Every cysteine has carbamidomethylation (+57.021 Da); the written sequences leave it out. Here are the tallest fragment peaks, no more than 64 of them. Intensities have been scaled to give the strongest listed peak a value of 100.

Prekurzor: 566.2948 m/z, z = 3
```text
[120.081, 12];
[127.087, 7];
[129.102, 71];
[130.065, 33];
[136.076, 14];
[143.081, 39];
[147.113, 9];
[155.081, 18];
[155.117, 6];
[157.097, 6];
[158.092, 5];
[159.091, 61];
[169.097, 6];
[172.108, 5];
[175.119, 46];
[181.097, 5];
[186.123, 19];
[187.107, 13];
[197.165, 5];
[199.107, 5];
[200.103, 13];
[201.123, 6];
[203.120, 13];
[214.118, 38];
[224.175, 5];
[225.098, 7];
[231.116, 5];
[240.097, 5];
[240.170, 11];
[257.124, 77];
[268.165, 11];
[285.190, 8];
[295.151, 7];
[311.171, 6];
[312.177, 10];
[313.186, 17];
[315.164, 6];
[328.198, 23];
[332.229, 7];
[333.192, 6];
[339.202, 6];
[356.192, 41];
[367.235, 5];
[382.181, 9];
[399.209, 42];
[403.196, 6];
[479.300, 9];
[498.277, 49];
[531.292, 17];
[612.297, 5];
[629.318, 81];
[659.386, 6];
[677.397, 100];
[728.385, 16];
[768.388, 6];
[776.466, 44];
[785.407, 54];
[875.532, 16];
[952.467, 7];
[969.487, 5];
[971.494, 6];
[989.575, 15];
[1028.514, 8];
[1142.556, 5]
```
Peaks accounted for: y_1 175.119, y_2 312.177, y_3 399.209, y_4 498.277, y_5 629.318, y_5^2 315.164, y_6 728.385, y_7 785.407, y_8 971.494, y_9 1028.514, y_10 1142.556, b_1 172.108, b_2 285.190, b_9 969.487, y_1-NH3 158.092, y_2-NH3 295.151, y_3-NH3 382.181, y_5-NH3 612.297, y_7-NH3 768.388, b_2-NH3 268.165, b_3-NH3 339.202, b_9-NH3 952.467, int. LAQ 313.186, imm. W 159.091
Candidate: [+43.0058]-KLAQANGWGVMVSHR - 0.99
Chemical formula: C73H117N25O20S
Error: -0.1 ppm
Cleavages seen: 12 of 14
From protein: Alpha-enolase (ENO1, P06733)
Protein's organism: Homo sapiens

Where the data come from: The sample originates from Homo sapiens. Conditions of this sample: material: lung tissue; clinical group: lung squamous cell carcinoma tumor; method: label-free LC-MS/MS, Q Exactive, basic reversed-phase fractionation; fraction: bRPLC fraction 12. Fragmentation by HCD.